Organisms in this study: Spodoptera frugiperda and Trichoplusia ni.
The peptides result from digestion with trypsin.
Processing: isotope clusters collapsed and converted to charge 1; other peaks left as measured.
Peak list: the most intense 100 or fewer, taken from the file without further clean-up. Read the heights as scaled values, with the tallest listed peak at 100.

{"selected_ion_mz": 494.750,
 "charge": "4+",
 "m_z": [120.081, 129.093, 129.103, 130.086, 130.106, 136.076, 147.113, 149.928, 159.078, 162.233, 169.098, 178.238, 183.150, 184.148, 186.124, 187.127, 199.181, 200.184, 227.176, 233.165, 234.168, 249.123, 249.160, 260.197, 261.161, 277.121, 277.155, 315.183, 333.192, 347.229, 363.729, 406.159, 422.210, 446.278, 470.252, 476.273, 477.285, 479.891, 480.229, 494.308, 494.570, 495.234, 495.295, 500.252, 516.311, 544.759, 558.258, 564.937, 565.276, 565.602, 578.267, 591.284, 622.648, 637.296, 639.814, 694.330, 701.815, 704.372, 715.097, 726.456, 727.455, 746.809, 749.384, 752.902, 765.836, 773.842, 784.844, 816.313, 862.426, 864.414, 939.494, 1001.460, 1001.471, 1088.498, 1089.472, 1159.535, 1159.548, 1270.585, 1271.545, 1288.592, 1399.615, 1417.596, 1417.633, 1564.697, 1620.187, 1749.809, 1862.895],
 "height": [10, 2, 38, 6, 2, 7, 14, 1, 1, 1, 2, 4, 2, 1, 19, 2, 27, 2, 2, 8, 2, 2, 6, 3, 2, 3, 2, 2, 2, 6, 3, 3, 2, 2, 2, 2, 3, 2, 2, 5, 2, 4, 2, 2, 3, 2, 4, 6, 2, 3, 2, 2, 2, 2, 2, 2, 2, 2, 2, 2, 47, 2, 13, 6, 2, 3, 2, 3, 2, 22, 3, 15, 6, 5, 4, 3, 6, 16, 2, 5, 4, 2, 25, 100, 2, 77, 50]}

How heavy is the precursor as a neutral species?
1974.971 Da. Working: subtract the proton mass 1.00728 from the m/z, then multiply by 4.

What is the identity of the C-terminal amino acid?
Lysine, K.

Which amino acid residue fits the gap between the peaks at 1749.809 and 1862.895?
A gap of 113.086 fits leucine or isoleucine (L/I), residue mass 113.084.

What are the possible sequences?
#1 LLGKFEEASHDLC(+57.02)ESLK (almost certain)

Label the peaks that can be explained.
imm. F 120.081
y1-H2O 129.103
y1-NH3 130.086
y1-H2O iso1 130.106
y1 147.113
internal AS 159.078
internal GK 186.124
internal GK iso1 187.127
a2 199.181
a2 iso1 200.184
b2 227.176
internal FE-CO 249.123
y2 260.197
internal FE 277.121
internal GKF 333.192
y3 347.229
internal FEE 406.159
internal LGKF 446.278
y4 476.273
y9²⁺ 544.759
y14³⁺ 564.937
y14³⁺ iso1 565.276
y6 749.384
y13-H2O²⁺ 773.842
y7 864.414
y8 1001.471
y9 1088.498
y10 1159.535
y11-H2O 1270.585
y11-NH3 1271.545
y11 1288.592
y12-H2O 1399.615
y12 1417.633
y13 1564.697
y15 1749.809
y16 1862.895

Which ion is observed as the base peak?
That peak, m/z 1564.697, is y13: the last 13 residues (FEEASHDLCESLK), charge 1+.

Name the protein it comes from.
Heat shock protein 70 cognate-interacting protein-like protein (A0A5Q0TYX2, Spodoptera frugiperda), residues 203 to 219 (other genes whose proteins hold it: 3).

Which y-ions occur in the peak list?
y1, y2, y3, y4, y6, y7, y8, y9, y10, y11, y12, y13, y14, y15 and y16.

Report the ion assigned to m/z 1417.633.
It is y12 at m/z 1417.633: the last 12 residues (EEASHDLCESLK), charge 1+.